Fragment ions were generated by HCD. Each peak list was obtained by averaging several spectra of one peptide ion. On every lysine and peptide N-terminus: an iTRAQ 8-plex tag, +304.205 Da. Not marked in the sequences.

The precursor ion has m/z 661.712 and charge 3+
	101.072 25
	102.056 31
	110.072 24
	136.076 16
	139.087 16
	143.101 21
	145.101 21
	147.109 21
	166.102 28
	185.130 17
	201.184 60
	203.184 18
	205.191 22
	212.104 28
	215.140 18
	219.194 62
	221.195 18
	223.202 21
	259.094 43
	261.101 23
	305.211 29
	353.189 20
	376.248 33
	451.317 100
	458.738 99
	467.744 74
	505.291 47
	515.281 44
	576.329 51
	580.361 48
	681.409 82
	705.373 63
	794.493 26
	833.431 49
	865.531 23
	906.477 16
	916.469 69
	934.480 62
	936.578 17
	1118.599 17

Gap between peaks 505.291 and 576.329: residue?
The match is alanine (A): gap 71.038, residue mass 71.037.

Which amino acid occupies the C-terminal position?
Lysine [K].

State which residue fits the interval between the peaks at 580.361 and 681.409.
Spacing 101.048 -> threonine (T), residue mass 101.048.

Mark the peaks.
immonium Q = 101.072 | immonium E = 102.056 | int. LA = 185.130 | int. TL = 215.140 | intact tag = 305.211 | b1 = 376.248 | y1 = 451.317 | b2 = 505.291 | b3 = 576.329 | y2 = 580.361 | y3 = 681.409 | b4 = 705.373 | y4 = 794.493 | b5 = 833.431 | y5 = 865.531 | a6 = 906.477 | b6-H2O = 916.469 | b6 = 934.480 | b8 = 1118.599

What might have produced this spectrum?
AEAEQTLAALTEK, probability 99%

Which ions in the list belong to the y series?
y1, y2, y3, y4 and y5.

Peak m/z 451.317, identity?
The ion at m/z 451.317 is y1, corresponding to the last residue (K), charge 1+.

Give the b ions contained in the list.
b1, b2, b3, b4, b5, b6 and b8.

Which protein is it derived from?
UPF0381 protein YfcZ (yfcZ, P0AD33), residues 38 to 50.